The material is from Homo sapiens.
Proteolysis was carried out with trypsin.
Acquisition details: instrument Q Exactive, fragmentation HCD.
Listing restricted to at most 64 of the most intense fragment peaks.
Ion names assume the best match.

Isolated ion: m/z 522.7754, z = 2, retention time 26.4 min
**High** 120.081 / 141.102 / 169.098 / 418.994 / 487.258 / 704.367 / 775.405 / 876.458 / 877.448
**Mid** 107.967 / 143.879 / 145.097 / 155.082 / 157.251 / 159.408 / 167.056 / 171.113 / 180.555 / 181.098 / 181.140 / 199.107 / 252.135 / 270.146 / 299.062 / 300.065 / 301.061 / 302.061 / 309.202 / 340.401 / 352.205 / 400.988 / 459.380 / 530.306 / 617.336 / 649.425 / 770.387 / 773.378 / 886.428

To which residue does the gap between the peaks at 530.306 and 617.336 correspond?
For a gap of 87.030, the match is serine (S), with residue mass 87.032.

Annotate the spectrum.
120.081 imm(F) | 141.102 a2+ | 169.098 b2+ | 171.113 internal-PT-CO | 181.098 internal-PT-H2O | 181.140 y1+ | 199.107 internal-PT | 252.135 b3-H2O+ | 270.146 b3+ | 487.258 y9++ | 530.306 y4+ | 617.336 y5+ | 704.367 y6+ | 775.405 y7+ | 876.458 y8+

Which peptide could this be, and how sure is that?
APTASSFTTR[Label:13C(6)] - 99%

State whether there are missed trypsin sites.
Count: 0.

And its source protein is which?
Arf-GAP with SH3 domain, ANK repeat and PH domain-containing protein 2 (ASAP2, O43150), residues 20 to 29.

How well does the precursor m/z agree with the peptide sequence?
Theory gives m/z 522.7744; the error is then +1.9 ppm.